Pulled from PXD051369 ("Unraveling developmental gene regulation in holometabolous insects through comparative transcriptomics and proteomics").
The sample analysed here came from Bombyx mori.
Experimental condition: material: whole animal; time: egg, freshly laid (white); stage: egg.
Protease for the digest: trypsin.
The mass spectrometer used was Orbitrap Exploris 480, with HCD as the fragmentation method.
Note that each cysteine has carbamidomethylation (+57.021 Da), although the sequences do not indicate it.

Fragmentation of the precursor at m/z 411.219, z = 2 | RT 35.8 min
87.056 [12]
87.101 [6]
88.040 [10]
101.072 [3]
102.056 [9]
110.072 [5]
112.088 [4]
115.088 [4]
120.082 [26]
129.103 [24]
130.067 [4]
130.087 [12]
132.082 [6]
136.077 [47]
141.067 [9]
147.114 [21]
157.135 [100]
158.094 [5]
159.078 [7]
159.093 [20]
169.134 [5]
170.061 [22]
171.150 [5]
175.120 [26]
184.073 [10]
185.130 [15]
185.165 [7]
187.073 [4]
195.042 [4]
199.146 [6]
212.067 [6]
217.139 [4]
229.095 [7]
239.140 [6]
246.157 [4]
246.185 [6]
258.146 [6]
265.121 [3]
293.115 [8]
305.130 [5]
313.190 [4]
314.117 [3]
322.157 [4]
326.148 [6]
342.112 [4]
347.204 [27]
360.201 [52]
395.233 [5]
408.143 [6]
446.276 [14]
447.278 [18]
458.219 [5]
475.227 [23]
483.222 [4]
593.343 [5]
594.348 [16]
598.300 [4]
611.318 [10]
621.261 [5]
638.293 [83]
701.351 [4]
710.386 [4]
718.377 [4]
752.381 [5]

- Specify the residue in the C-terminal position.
  R, that is, arginine.

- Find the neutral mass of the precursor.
  820.423 Da [(m/z − 1.00728) × 2].

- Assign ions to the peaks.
  y1 +R	175.120
y2 +A	246.157
y3 +T	347.204
y4 +V	446.276
y5 +F	593.343
b2 +NN	229.095
b4 +FV	475.227
y1-17	158.094
b2-17	212.067
a1	87.056
imm(R-17)	112.088
imm(F)	120.082

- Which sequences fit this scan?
  NNFVTAR [very high, 99%]

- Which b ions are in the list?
  b2 and b4.